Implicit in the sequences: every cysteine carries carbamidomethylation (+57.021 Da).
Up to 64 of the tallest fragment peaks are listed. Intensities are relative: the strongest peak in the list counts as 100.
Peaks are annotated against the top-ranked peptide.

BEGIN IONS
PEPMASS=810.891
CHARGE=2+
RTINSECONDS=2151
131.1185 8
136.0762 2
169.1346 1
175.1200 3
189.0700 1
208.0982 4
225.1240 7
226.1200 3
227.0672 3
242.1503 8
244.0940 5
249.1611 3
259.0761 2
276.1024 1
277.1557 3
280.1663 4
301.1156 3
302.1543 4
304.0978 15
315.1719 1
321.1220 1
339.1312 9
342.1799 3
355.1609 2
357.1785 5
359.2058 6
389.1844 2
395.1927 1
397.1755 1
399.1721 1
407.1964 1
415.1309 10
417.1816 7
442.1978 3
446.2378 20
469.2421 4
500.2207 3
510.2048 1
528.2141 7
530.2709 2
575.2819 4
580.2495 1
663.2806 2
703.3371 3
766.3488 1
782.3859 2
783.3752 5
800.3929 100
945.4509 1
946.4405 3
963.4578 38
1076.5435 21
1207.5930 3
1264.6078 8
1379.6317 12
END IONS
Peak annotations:
136.0762  imm Y
175.1200  y1
189.0700  int GM
226.1200  int PQ
244.0940  int Q(+0.98)GG
249.1611  int LY-CO
277.1557  int LY
302.1543  int GML
342.1799  y3-NH3
355.1609  int PQE
357.1785  b4
359.2058  y3
389.1844  int YPQ
397.1755  b5-NH3
442.1978  int PQES
446.2378  y4
528.2141  b6-NH3
575.2819  y5
703.3371  y6
782.3859  y14 2+
783.3752  y7-NH3
800.3929  y7
945.4509  y8-H2O
946.4405  y8-NH3
963.4578  y8
1076.5435  y9
1207.5930  y10
1264.6078  y11
Assignment: GLQ(+0.98)GGMLYPQESPSR - secure
PTMs: deamidation on Q3 | Molecular formula: C69H109N19O24S | Intensity explained: 70% | Protein match: Beta-glucuronidase (GUSB, P08236) | Location: 22-36 | Observed mass: 1619.767 Da | Residues the ladder does not order: L2-G4, P13-S14

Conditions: The sample derives from Homo sapiens. How were the ions fragmented? By HCD.